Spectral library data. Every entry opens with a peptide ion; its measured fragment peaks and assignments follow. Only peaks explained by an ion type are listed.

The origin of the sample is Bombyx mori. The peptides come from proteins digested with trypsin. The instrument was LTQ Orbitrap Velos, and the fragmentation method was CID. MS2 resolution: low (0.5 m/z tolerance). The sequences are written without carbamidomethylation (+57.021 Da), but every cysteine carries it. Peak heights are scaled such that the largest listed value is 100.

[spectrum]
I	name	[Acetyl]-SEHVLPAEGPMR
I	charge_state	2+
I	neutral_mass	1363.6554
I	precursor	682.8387
Peak	m/z (Th)	Abund (%)	label
1	378.2	8	b3-H2O
2	396.2	34	b3
3	397.4	8	b3+i
4	460.4	17	y4
5	467.4	7	a4
6	477.4	2	b4-H2O
7	495.3	63	b4
8	496.4	11	b4+i
9	590.5	7	b5-H2O
10	608.4	50	b5
11	609.4	20	b5+i
12	660.6	8	y6
13	757.5	100	y7
14	758.6	32	y7+i
15	776.5	4	b7
16	870.6	85	y8
17	871.6	37	y8+i
18	905.7	6	b8
19	969.7	22	y9
20	970.8	8	y9+i
21	1190.6	3	b11
Match probability: 99%

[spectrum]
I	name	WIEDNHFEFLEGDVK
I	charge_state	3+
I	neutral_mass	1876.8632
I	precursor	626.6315
Peak	m/z (Th)	Abund (%)	label
1	246.3	32	y2
2	272.3	46	a2
3	300.2	18	b2
4	418.4	60	y4
5	429.4	10	b3
6	547.4	100	y5
7	548.2	16	y5+i
8	643.5	13	y6-NH3
9	660.5	34	y6
10	781.1	24	y13-H2O²⁺
11	790.3	61	y13²⁺
12	807.6	77	y7
13	817.1	18	b13²⁺
14	936.6	17	y8
Match probability: 99%

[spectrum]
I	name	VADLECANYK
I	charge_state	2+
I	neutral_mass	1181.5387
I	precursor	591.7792
Peak	m/z (Th)	Abund (%)	label
1	286.3	45	b3
2	310.4	19	y2
3	371.4	23	a4
4	399.4	19	b4
5	424.3	16	y3
6	449.6	7	y7²⁺
7	478.5	6	y4-NH3
8	495.5	12	y4
9	528.3	38	b5
10	529.2	9	b5+i
11	542.4	10	y9²⁺
12	583.1	25	p-H2O²⁺
13	655.4	100	y5
14	656.4	29	y5+i
15	759.5	21	b7
16	760.4	6	b7+i
17	784.5	80	y6
18	785.6	17	y6+i
19	873.6	22	b8
20	897.6	70	y7
21	1012.6	95	y8
22	1013.7	51	y8+i
23	1083.7	27	y9
Match probability: 99%

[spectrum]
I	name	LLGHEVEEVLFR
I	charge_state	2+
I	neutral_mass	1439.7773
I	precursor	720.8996
Peak	m/z (Th)	Abund (%)	label
1	393.5	26	a4
2	421.4	11	b4
3	435.3	17	y3
4	534.5	67	y4
5	550.5	24	b5
6	579.4	12	y9²⁺
7	608.0	16	y10²⁺
8	649.6	25	b6
9	663.5	35	y5
10	792.6	48	y6
11	793.4	19	y6+i
12	891.6	64	y7
13	892.6	33	y7+i
14	907.7	15	b8
15	1006.7	20	b9
16	1007.7	11	b9+i
17	1020.7	100	y8
18	1266.8	28	b11
Match probability: 99%